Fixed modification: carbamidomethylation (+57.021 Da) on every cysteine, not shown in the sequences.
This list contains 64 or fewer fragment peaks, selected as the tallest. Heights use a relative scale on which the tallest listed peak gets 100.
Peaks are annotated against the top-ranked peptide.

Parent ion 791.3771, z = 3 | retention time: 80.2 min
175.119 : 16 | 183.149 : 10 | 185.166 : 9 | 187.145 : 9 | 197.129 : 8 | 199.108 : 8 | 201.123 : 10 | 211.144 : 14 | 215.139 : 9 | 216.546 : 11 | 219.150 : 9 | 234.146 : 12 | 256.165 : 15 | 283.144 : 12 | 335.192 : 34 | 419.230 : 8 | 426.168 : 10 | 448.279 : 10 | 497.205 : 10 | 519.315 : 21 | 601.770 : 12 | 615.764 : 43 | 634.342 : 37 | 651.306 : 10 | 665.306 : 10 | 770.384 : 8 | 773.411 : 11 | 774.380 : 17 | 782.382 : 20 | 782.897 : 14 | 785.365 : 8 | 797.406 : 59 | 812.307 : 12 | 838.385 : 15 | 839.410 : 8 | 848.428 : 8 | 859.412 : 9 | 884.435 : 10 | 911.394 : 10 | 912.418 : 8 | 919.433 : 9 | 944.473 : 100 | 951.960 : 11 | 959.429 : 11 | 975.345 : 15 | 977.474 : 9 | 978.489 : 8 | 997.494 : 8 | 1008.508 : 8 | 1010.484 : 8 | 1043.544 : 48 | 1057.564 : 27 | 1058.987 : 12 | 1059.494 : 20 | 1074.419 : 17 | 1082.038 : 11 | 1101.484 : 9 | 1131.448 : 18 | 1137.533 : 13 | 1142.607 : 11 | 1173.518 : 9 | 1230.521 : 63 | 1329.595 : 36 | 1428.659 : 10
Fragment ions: y2 (234.146); y3 (335.192); y4 (448.279); y5 (519.315); y6 (634.342); y7 (797.406); y8 (944.473); y9 (1043.544); y10 (1142.607); y18++ (1058.987); b3 (256.165); b4 (419.230); b8 (884.435); b10 (1101.484); b11 (1230.521); b11++ (615.764); b12 (1329.595); b12++ (665.306); b13 (1428.659); int. IT-CO (187.145); int. IT-H2O (197.129); int. IT (215.139); int. FYD (426.168); int. FYDA (497.205); y18++ M+1 (1059.494)
Peptide matches:
#1 VGVYVNHDCGEVVFYDAITSK | 99%
Modified residues: only the fixed ones
Molecular formula: C106H158N26O34S
Theoretical neutral mass: 2371.1154 Da
Error: -2.5 ppm
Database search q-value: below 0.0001
Protein match: E3 ubiquitin-protein ligase TRIM31 (Trim31, Q8R0K2)
Position in protein: 457-477
Taxon: Mus musculus
Precursor neutral mass: 2371.109 Da

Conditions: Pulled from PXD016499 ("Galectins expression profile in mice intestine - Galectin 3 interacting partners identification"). Sample organism: Mus musculus. The sample: strain: C57BL/6; material: jejunum enterocytes. Digested with trypsin. For these spectra the fragmentation method was HCD.